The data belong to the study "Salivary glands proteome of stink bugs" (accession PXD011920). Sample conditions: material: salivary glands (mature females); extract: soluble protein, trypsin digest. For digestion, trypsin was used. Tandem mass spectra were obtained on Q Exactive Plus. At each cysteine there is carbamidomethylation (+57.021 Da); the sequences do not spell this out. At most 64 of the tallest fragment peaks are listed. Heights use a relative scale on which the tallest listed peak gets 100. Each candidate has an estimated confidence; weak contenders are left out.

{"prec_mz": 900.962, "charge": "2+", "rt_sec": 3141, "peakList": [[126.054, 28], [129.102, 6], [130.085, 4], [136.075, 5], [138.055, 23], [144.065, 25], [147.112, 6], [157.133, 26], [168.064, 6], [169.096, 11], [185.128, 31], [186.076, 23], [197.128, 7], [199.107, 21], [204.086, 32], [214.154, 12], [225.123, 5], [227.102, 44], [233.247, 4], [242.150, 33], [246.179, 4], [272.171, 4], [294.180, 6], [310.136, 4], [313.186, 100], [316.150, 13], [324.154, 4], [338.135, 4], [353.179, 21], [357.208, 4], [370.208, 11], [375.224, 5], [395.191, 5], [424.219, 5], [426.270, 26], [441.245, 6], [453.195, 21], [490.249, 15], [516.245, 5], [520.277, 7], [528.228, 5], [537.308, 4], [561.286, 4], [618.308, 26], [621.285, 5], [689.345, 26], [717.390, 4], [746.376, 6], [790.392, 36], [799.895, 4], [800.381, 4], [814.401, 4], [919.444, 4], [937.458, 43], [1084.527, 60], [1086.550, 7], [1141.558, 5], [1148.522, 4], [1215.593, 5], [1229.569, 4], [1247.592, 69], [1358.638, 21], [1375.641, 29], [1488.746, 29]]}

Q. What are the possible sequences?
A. ALQLQYFFTAGADEVK [confident, 99%]

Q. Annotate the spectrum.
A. 129.102 is y1-H2O; 130.085 is y1-NH3; 136.075 is Y immonium; 147.112 is y1; 157.133 is a2; 185.128 is b2; 214.154 is internal LQ-CO; 242.150 is internal LQ; 246.179 is y2; 313.186 is b3; 357.208 is y3-H2O; 370.208 is internal QLQ; 375.224 is y3; 426.270 is b4; 490.249 is y4; 561.286 is y5; 618.308 is y6; 689.345 is y7; 717.390 is b6; 790.392 is y8; 799.895 is y14-H2O^2; 800.381 is y14-NH3^2; 919.444 is y9-H2O; 937.458 is y9; 1084.527 is y10; 1229.569 is y11-H2O; 1247.592 is y11; 1375.641 is y12

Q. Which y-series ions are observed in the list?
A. y1, y2, y3, y4, y5, y6, y7, y8, y9, y10, y11 and y12.

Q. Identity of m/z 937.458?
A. m/z 937.458 is y9: the last 9 residues (FTAGADEVK), charge 1+.

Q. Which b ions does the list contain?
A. b2, b3, b4 and b6.

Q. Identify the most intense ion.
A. m/z 313.186: b3, the first 3 residues (ALQ), charge 1+.